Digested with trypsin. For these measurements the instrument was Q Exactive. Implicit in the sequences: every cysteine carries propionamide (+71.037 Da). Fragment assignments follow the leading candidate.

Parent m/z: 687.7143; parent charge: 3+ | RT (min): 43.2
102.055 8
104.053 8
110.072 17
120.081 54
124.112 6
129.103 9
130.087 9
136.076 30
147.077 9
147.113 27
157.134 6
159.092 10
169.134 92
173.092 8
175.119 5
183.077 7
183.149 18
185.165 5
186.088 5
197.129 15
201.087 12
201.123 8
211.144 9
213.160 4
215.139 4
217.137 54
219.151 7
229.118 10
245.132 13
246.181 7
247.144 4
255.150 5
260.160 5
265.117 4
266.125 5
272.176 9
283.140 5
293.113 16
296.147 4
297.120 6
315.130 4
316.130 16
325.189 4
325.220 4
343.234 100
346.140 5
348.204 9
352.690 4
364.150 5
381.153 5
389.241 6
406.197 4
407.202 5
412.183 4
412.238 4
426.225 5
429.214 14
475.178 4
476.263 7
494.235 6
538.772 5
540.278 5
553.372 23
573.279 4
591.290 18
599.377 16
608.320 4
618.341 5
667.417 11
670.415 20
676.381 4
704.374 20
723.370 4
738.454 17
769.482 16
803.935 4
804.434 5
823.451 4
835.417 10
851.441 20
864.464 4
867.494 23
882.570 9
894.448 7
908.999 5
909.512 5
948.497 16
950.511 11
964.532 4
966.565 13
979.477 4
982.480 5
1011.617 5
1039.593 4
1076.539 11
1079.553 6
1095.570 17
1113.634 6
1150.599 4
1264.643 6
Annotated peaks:
- 147.113: y1
- 246.181: y2
- 343.234: y3
- 553.372: y5
- 667.417: y6
- 738.454: y7
- 867.494: y8
- 966.565: y9
- 1113.634: y10
- 803.935: y14(2+)
- 908.999: y16(2+)
- 245.132: b2
- 835.417: b7
- 948.497: b8
- 1095.570: b9
- 129.103: y1-H2O
- 130.087: y1-NH3
- 851.441: b15-NH3(2+)
- 217.137: a2
- 283.140: ANP internal
- 297.120: EAN-H2O internal
- 315.130: EAN internal
- 325.189: NPI internal
- 348.204: PLH internal
- 381.153: HQD internal
- 412.183: EANP internal
- 476.263: PLHQ internal
- 494.235: LHQD internal
- 591.290: PLHQD internal
- 704.374: PLHQDL internal
- 102.055: Imm-E
- 104.053: Imm-M
- 110.072: Imm-H
- 120.081: Imm-F
- 804.434: y14(2+) 13C
Hits: {"LMPLHQDLFVEANPIPVK": 0.99}
Error: +4.0 ppm
Bond coverage: 12 of 17
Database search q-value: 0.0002
Order taken from the database: L1-M2, P3-L4, H5-D7, P14-I15
Apparently also in the isolation window: EAYELVAPILEK (2+, m/z 687.88): b2 201.087, b3 364.150, y3 389.241, y5 599.377, y6 670.415, y7 769.482, y8 882.570, y9 1011.617